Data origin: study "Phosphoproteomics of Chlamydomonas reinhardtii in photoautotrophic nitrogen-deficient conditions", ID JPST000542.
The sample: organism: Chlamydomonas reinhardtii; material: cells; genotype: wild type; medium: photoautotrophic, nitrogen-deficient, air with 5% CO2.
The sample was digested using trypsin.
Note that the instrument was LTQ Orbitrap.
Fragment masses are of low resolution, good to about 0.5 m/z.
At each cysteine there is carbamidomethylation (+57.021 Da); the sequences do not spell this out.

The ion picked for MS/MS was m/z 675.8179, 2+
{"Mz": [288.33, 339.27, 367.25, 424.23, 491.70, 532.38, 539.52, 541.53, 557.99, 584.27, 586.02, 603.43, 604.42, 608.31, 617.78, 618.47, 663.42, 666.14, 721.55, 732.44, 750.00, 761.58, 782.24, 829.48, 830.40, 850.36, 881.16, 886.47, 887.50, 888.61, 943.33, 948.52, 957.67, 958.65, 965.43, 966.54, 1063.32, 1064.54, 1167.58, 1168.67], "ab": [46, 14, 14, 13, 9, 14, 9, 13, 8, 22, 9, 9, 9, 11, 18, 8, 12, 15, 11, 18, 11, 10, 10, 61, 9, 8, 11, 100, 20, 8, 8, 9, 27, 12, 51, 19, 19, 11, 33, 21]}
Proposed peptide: LS(+79.97)LAGPEAEDLR
Est. probability: 0.99
PTMs: phosphorylation on S2
Theoretical neutral mass: 1349.6228 Da
Mass error: -1.2 ppm
Cleavages seen: 8 of 11
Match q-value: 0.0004
Observed mass: 1349.621 Da
Residues whose order the peaks leave open: L1-L3, L11-R12
Peak assignments: y2 at 288.33, y4 at 532.38, y5 at 603.43, y6 at 732.44, y7 at 829.48, y8 at 886.47, y9 at 957.67, b9 at 948.52, b5-H3PO4 at 424.23, b8-H3PO4 at 721.55, b10-H3PO4 at 965.43, y7 M+1 at 830.40, y8 M+1 at 887.50, y9 M+1 at 958.65, b10-H3PO4 M+1 at 966.54